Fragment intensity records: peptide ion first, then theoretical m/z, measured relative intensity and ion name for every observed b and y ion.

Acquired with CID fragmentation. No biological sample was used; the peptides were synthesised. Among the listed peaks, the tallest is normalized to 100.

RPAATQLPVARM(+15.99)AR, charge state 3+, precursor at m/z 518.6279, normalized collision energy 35
497.28 [100] [b5]
699.39 [5] [y13^2]
650.86 [3] [y12^2]
625.34 [2] [b6]
738.43 [2] [b7]
503.30 [1] [b10^2]
369.72 [1] [b7^2]
418.24 [1] [b8^2]
581.35 [1] [b11^2]
175.12 [1] [y1]
408.73 [1] [y7^2]
615.34 [1] [y11^2]
529.30 [1] [y9^2]
465.27 [1] [y8^2]
396.24 [1] [b4]
719.40 [1] [y6]
467.78 [1] [b9^2]
393.19 [1] [y3]
313.17 [1] [b6^2]
579.82 [1] [y10^2]
816.45 [1] [y7]
246.16 [1] [y2]
197.10 [1] [y3^2]
254.16 [1] [b2]
325.20 [1] [b3]
620.33 [1] [y5]
360.20 [1] [y6^2]
934.55 [1] [b9]
275.15 [1] [y4^2]
310.67 [1] [y5^2]
549.29 [1] [y4]
835.48 [1] [b8]
1005.58 [1] [b10]
249.15 [1] [b5^2]
163.10 [1] [b3^2]

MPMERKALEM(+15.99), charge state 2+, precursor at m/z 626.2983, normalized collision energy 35
560.78 [100] [y9^2]
543.78 [73] [b9^2]
957.50 [26] [b8]
512.25 [21] [y8^2]
763.41 [19] [y6]
844.42 [17] [b7]
479.22 [16] [y4]
479.25 [16] [b8^2]
773.38 [14] [b6]
892.46 [12] [y7]
489.18 [12] [b4]
1086.54 [12] [b9]
1120.55 [11] [y9]
1023.50 [11] [y8]
408.18 [8] [y3]
360.14 [7] [b3]
645.28 [6] [b5]
607.31 [6] [y5]
295.10 [6] [y2]
229.10 [4] [b2]
422.71 [2] [b7^2]
382.21 [2] [y6^2]
446.73 [1] [y7^2]
387.19 [1] [b6^2]
323.15 [1] [b5^2]
304.16 [1] [y5^2]

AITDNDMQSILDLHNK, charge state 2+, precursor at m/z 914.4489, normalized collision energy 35
841.40 [100] [b15^2]
822.39 [91] [y14^2]
939.53 [62] [y8]
739.41 [58] [y6]
626.33 [50] [y5]
1198.62 [37] [y10]
511.30 [32] [y4]
714.35 [30] [y12^2]
852.49 [23] [y7]
1067.58 [23] [y9]
1317.60 [18] [b12]
1567.74 [18] [b14]
398.21 [17] [y3]
1313.65 [15] [y11]
889.37 [15] [b8]
1427.69 [12] [y12]
1202.57 [11] [b11]
1089.49 [10] [b10]
630.27 [10] [b6]
976.40 [8] [b9]
1430.68 [7] [b13]
761.31 [7] [b7]
1542.72 [6] [y13]
1681.79 [5] [b15]
1643.77 [5] [y14]
515.25 [4] [b5]
599.82 [4] [y10^2]
657.33 [3] [y11^2]
878.93 [3] [y15^2]
401.20 [3] [b4]
261.16 [3] [y2]
784.37 [3] [b14^2]
286.18 [2] [b3]
470.27 [2] [y8^2]
534.30 [1] [y9^2]

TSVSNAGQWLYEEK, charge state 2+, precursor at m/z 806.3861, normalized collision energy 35
1052.50 [100] [y8]
568.26 [63] [y4]
867.42 [43] [y6]
1324.62 [36] [y11]
1123.54 [34] [y9]
712.35 [33] [y12^2]
681.35 [25] [y5]
1237.58 [25] [y10]
405.20 [17] [y3]
1044.51 [16] [b10]
995.48 [14] [y7]
560.27 [11] [b6]
1207.57 [11] [b11]
1336.62 [9] [b12]
662.81 [8] [y11^2]
276.16 [7] [y2]
1465.66 [7] [b13]
745.35 [6] [b8]
931.43 [5] [b9]
375.19 [3] [b4]
1423.69 [3] [y12]
489.23 [3] [b5]
755.86 [3] [y13^2]
619.30 [2] [y10^2]
617.29 [2] [b7]
498.25 [1] [y7^2]
288.16 [1] [b3]
562.27 [1] [y9^2]
1510.72 [1] [y13]

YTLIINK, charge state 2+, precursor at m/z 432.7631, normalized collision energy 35
600.41 [100] [y5]
265.12 [36] [b2]
487.32 [22] [y4]
374.24 [15] [y3]
701.46 [12] [y6]
491.29 [7] [b4]
261.16 [4] [y2]
378.20 [3] [b3]
604.37 [3] [b5]
300.71 [2] [y5^2]
718.41 [1] [b6]
147.11 [1] [y1]
244.17 [1] [y4^2]
351.23 [1] [y6^2]

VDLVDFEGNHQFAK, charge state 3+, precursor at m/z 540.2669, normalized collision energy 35
702.85 [100] [y12^2]
646.31 [67] [y11^2]
596.77 [60] [y10^2]
760.36 [51] [y13^2]
215.10 [13] [b2]
328.19 [10] [b3]
427.26 [6] [b4]
401.20 [3] [y7^2]
465.73 [2] [y8^2]
801.40 [2] [y7]
689.35 [1] [b6]
493.28 [1] [y4]
365.22 [1] [y3]
630.34 [1] [y5]
736.84 [1] [b13^2]
218.15 [1] [y2]
818.39 [1] [b7]
372.69 [1] [y6^2]
744.38 [1] [y6]
183.11 [1] [y3^2]
315.67 [1] [y5^2]
930.44 [1] [y8]
1077.51 [1] [y9]
1192.54 [1] [y10]
875.41 [1] [b8]
247.14 [1] [y4^2]

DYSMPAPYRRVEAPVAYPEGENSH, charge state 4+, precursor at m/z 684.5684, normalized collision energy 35
983.98 [100] [b17^2]
902.45 [66] [b16^2]
385.16 [41] [y7^2]
769.31 [31] [y7]
543.22 [10] [y5]
656.32 [9] [b17^3]
466.69 [5] [y8^2]
866.93 [5] [b15^2]
672.26 [4] [y6]
601.97 [4] [b16^3]
731.69 [3] [b19^3]
747.03 [2] [y20^3]
733.35 [2] [b12^2]
793.71 [1] [b21^3]
619.29 [1] [b10^2]
668.83 [1] [b11^2]
486.19 [1] [y4]
932.37 [1] [y8]
635.79 [1] [y12^2]
578.29 [1] [b15^3]
545.26 [1] [b14^3]
357.15 [1] [y3]
750.69 [1] [b20^3]
279.10 [1] [b2]
1097.03 [1] [b19^2]
604.30 [1] [y16^3]
413.20 [1] [b10^3]
502.21 [1] [y9^2]
905.95 [1] [y16^2]
860.73 [1] [b23^3]
497.17 [1] [b4]
827.89 [1] [y15^2]
366.13 [1] [b3]
243.11 [1] [y2]
817.39 [1] [b14^2]
600.27 [1] [y11^2]
762.31 [1] [b7]
658.65 [1] [y17^3]
594.22 [1] [b5]
552.27 [1] [y15^3]
925.38 [1] [b8]
1003.41 [1] [y9]
749.84 [1] [y14^2]
551.74 [1] [y10^2]
272.11 [1] [y5^2]
714.68 [1] [y19^3]
1125.54 [1] [b20^2]
700.31 [1] [y13^2]
446.22 [1] [b11^3]
1032.50 [1] [b18^2]
336.63 [1] [y6^2]
1081.48 [1] [b9]
489.23 [1] [b12^3]
1071.52 [1] [y19^2]
541.24 [1] [b9^2]
1102.48 [1] [y10]
1185.57 [1] [y21^2]
1465.69 [1] [b12]
1190.06 [1] [b21^2]
1310.62 [1] [y23^2]